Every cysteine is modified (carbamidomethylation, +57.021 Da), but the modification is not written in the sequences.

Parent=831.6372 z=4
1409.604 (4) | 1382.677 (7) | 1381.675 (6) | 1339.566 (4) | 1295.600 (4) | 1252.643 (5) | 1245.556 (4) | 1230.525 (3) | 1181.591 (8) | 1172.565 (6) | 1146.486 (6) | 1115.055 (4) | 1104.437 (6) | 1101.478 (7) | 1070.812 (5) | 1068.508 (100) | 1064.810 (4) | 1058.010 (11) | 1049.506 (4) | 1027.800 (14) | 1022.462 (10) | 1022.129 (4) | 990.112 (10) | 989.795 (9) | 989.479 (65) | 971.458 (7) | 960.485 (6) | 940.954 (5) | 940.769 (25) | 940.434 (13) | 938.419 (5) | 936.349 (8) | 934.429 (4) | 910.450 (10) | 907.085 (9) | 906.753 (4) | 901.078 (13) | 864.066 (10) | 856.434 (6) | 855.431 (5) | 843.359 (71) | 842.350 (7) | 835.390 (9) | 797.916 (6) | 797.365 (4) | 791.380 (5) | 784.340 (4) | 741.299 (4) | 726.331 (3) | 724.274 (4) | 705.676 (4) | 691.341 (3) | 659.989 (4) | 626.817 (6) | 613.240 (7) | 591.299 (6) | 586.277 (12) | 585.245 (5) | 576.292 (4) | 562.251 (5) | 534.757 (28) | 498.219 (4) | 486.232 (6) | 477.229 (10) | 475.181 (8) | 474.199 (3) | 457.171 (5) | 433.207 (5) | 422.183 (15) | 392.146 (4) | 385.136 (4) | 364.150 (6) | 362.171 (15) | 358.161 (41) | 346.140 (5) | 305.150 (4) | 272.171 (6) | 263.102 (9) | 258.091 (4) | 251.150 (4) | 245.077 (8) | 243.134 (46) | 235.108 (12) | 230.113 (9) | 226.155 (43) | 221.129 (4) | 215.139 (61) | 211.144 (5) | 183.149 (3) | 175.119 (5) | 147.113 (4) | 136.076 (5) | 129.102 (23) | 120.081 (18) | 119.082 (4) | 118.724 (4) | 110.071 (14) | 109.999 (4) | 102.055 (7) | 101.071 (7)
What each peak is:
| m/z | ion |
|---|---|
| 175.119 | y1 +R |
| 272.171 | y2 +P |
| 586.277 | y5 +PGC |
| 843.359 | y7 +PC |
| 422.183 | y7^2+ |
| 971.458 | y8 +K |
| 486.232 | y8^2+ |
| 1068.508 | y9 +P |
| 534.757 | y9^2+ |
| 1181.591 | y10 +L |
| 591.299 | y10^2+ |
| 626.817 | y11^2+ +A |
| 1381.675 | y12 +E |
| 691.341 | y12^2+ |
| 940.954 | y17^2+ |
| 989.479 | y18^2+ +P |
| 659.989 | y18^3+ |
| 1058.010 | y19^2+ +H |
| 705.676 | y19^3+ |
| 1295.600 | y23^2+ |
| 864.066 | y23^3+ |
| 906.753 | y24^3+ +Q |
| 940.434 | y25^3+ +T |
| 1027.800 | y27^3+ +DF |
| 1070.812 | y28^3+ +E |
| 243.134 | b2 +IE |
| 358.161 | b3 +D |
| 215.139 | a2 |
| 183.149 | int LP-CO |
| 211.144 | int LP |
| 226.155 | int PK |
| 230.113 | int TQ |
| 235.108 | int DF-CO |
| 245.077 | int ED |
| 251.150 | int LH |
| 258.091 | int PC |
| 263.102 | int DF |
| 346.140 | int DFT-H2O |
| 364.150 | int DFT |
| 385.136 | int PGDD |
| 392.146 | int EDF |
| 498.219 | int PGDDL |
| 101.071 | imm(Q) |
| 102.055 | imm(E) |
| 110.071 | imm(H) |
| 120.081 | imm(F) |
| 907.085 | y24^3+ 13C |
| 940.769 | y25^3+ 13C |
| 1382.677 | y12 13C |
Candidates, best first: {"IEDFTQSCDLHPGDDLVEALPKPCPGCPR": "99%"}
Elemental formula: C141H219N39O48S3
Explained intensity: 71%
Cleavages seen: 18 of 28
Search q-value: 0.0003
From protein: HMW kininogen-II (Kng2, Q6S9I3)
Location: 240-268
Organism: Mus musculus
Order not shown by the fragments: S7-L10, G13-V17, P23-C24, P25-C27

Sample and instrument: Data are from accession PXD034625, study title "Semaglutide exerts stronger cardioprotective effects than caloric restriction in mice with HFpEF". The biological source of the sample is Mus musculus. Conditions of this sample: material: blood plasma. Enzyme used for proteolysis: trypsin. Note that fragmentation was by HCD.